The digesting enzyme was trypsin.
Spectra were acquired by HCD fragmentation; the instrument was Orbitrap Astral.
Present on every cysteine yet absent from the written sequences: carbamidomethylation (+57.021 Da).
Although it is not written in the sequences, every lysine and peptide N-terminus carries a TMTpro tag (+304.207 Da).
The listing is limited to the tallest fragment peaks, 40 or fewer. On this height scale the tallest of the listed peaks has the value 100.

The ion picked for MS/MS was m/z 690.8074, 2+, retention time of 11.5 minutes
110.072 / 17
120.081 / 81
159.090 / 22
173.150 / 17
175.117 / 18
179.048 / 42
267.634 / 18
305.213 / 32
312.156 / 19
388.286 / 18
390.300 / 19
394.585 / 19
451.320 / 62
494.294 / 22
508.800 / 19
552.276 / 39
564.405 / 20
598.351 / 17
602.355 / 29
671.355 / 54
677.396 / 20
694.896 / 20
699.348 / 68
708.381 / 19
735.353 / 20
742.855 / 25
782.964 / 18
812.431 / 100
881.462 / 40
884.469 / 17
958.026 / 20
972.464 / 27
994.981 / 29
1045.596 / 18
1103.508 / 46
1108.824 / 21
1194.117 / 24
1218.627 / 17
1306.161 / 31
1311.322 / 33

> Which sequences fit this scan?
SCFLCMVC
Match probability: 99%

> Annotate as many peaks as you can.
812.431	b4+
120.081	Imm-F
699.348	b3+
671.355	a3+
1103.508	b6+
179.048	y1+
552.276	b2+
305.213	tag ion
972.464	b5+

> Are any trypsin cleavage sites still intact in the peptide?
No.